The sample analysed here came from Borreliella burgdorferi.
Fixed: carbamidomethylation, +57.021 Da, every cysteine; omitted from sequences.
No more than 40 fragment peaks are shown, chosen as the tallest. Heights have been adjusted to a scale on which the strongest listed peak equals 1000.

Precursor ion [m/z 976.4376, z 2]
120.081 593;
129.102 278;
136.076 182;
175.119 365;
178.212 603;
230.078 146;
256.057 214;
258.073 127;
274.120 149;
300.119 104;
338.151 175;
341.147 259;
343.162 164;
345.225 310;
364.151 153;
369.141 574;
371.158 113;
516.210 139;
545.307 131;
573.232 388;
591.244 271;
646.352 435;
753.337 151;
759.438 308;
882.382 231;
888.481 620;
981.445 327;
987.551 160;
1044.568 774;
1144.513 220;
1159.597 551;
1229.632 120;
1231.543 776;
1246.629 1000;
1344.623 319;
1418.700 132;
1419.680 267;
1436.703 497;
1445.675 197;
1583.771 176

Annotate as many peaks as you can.
175.119 = y1, 753.337 = y6, 882.382 = y7, 981.445 = y8, 1144.513 = y9, 1231.543 = y10, 1344.623 = y11, 1445.675 = y12, 364.151 = internal-FDT, 120.081 = immonium F, 136.076 = immonium Y

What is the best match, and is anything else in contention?
[Acetyl]-TFDTTISYVEGMQFDR
Conf.: high, 99%